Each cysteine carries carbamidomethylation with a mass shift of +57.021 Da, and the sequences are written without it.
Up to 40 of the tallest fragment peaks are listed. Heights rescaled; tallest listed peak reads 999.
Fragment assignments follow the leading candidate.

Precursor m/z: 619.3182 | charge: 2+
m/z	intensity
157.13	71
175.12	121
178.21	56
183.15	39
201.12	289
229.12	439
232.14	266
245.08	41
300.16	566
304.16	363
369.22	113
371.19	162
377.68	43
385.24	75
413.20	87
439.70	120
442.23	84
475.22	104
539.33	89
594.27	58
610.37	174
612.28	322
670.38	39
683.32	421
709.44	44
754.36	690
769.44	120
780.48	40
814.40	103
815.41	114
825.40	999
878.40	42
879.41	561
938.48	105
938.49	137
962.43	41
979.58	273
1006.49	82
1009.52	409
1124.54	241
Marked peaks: y(1) +R 175.12, y(2) +G 232.14, y(4) +QD 475.22, y(5) +H 612.28, y(6) +A 683.32, y(7) +A 754.36, y(7)++ 377.68, y(8) +A 825.40, y(8)++ 413.20, y(9) +L 938.48, y(10) +A 1009.52, y(11) +D 1124.54, b(2) +ID 229.12, b(3) +A 300.16, b(10) 1006.49, a(2) 201.12, int DALA 371.19
ID: IDALAAAHQDGR
Confidence: secure
Close rivals: none found
Theoretical neutral mass: 1236.6211 Da
Bonds covered: 10 of 11
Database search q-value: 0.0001
From protein: Phosphoacetylglucosamine mutase (LOC113495499, A0A7E5VP73)
Organism: Trichoplusia ni
Measured neutral mass: 1236.622 Da
Order not shown by the fragments: Q9-D10

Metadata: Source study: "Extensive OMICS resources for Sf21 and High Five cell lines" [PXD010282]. Organisms in this study: Spodoptera frugiperda and Trichoplusia ni. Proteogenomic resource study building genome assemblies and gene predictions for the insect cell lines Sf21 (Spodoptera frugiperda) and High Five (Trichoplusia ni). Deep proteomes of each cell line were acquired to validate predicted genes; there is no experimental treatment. Recorded for this sample: strain: High Five; material: cells; extract: tryptic peptides, high pH reversed-phase prefractionated; method: MaxQuant Andromeda peak list, HCD FTMS. For digestion, trypsin was used. Charge deconvolution was applied to those fragments whose charge was readable.